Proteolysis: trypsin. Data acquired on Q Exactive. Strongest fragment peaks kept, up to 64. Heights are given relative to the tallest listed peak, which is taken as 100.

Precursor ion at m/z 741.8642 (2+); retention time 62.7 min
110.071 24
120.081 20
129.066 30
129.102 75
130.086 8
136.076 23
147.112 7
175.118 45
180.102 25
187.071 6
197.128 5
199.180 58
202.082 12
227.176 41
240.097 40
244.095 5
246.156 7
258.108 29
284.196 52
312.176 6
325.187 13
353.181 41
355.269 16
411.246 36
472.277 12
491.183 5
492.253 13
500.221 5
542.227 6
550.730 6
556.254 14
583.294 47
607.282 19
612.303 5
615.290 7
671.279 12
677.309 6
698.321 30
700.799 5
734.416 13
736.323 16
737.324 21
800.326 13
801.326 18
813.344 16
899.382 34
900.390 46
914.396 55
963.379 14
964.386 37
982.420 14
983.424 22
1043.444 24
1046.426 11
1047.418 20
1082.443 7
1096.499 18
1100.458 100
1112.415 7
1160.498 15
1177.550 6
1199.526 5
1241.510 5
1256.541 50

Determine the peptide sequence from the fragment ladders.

For the precursor at m/z 741.8642 in charge state 2+, the neutral mass is 1481.714 Da.

The y ions, taken from the C-terminus, build up from water plus a proton (19.018):
y1 175.118: +156.100 = R
y2 312.176: +137.058 = H
y3 411.246: +99.070 = V
y5 583.294: +172.048 = maybe D + G; order not shown
y6 698.321: +115.027 = D
y7 813.344: +115.023 = D
y8 914.396: +101.052 = T
y9 1043.444: +129.048 = E
y10 1100.458: +57.014 = G
y11 1199.526: +99.068 = V
y12 1256.541: +57.015 = G
Intact peptide (MH+) less the final y ion: 226.18 = tentatively L/I + L/I

b ions in order from the N-terminus, measured from a proton (1.007):
b2 227.176: +226.169 = tentatively L/I + L/I
b3 284.196: +57.020 = G

Result: [226.169 Da]GVGETDD[172.048 Da]VHR, incomplete where a mass is shown.

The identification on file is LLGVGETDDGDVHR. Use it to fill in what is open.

- LL: calculated 226.168, observed 226.169
- GD: calculated 172.048, observed 172.048
Total: 1481.711 Da calculated, 1481.714 Da from the precursor.

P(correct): 99%
Peak annotations:
immonium H: 110.07
y1+: 175.12
internal GE: 187.07
a2+: 199.18
b2+: 227.18
b3+: 284.20
y2+: 312.18
y3+: 411.25
y10++: 550.73
y5+: 583.29
y6+: 698.32
y7+: 813.34
y8+: 914.40
y9+: 1043.44
y10-H2O+: 1082.44
y10+: 1100.46
y11+: 1199.53
y12+: 1256.54